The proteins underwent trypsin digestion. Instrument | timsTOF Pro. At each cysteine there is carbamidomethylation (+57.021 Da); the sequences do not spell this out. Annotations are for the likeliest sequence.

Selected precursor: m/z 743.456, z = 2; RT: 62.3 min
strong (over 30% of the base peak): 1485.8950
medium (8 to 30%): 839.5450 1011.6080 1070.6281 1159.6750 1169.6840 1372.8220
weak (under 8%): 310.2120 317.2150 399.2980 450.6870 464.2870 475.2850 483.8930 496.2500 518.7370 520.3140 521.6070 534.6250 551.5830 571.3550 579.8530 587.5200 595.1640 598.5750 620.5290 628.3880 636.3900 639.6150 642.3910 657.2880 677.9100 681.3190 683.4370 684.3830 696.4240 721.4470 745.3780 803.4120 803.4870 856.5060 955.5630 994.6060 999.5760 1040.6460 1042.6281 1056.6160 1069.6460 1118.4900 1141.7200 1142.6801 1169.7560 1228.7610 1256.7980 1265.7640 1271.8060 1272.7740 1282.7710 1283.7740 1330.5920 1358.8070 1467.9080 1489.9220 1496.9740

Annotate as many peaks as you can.
317.2150 y3
683.4370 y7
839.5450 y8
1011.6080 y10
579.8530 y11(2+)
1271.8060 y12
636.3900 y12(2+)
1372.8220 y13
475.2850 b4
803.4870 b7
1070.6281 b10
1169.6840 b11
1282.7710 b12
994.6060 y10-17
677.9100 y13-18(2+)
310.2120 b3-18
1265.7640 b12-17
1042.6281 a10
1485.8950 parent
1283.7740 b12+i

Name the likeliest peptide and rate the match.
ITIFTARPGIVIGK
Match probability: 0.99